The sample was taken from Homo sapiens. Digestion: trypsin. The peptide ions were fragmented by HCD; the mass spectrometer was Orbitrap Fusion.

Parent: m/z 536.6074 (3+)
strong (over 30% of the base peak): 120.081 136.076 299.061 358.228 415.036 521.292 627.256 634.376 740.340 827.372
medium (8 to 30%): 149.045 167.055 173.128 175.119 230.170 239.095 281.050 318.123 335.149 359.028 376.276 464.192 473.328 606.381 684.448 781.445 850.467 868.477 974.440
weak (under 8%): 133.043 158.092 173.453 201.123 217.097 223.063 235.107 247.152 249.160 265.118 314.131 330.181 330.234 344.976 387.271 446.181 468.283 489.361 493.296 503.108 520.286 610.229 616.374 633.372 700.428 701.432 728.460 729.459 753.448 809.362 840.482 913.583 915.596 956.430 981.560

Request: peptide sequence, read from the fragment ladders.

The neutral mass calculated from the precursor m/z 536.6074 and charge 3+ is 1606.800 Da.

y ladder, starting at 19.018 for water plus a proton, read from the C-terminus:
y1 175.119: +156.101 = R
y2 335.149: +160.030 = C(+57.02)
y3 464.192: +129.043 = E
y4 627.256: +163.064 = Y
y5 740.340: +113.084 = L/I
y6 827.372: +87.032 = S
y7 974.440: +147.068 = F
From the last y ion to the intact peptide (MH+): 633.37 = an open gap

b series, read from the N-terminus, beginning at a proton (1.007):
b1 358.228: +357.221 = Q with the terminal +229.16
b2 521.292: +163.064 = Y
b3 634.376: +113.084 = L/I
b4 781.445: +147.069 = F
b5 868.477: +87.032 = S
b6 981.560: +113.083 = L/I

The sequence assigned to this spectrum is (tmt)-QYLFSLYEC(cam)R, and its computed mass is 1606.802 Da. These steps cannot tell L from I.

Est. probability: 99%
Peak labels: 120.08: imm. F, 133.04: imm. C(cam), 136.08: imm. Y, 158.09: y1-NH3, 173.13: internal SL-CO, 175.12: y1, 201.12: internal SL, 217.10: internal FS-H2O, 230.17: whole tag, 235.11: internal FS, 314.13: y4²⁺, 318.12: y2-NH3, 330.23: a1, 335.15: y2, 358.23: b1, 446.18: y3-H2O, 464.19: y3, 493.30: a2, 521.29: b2, 606.38: a3, 610.23: y4-NH3, 627.26: y4, 634.38: b3, 740.34: y5, 753.45: a4, 781.45: b4, 809.36: y6-H2O, 827.37: y6, 840.48: a5, 850.47: b5-H2O, 868.48: b5, 956.43: y7-H2O, 974.44: y7, 981.56: b6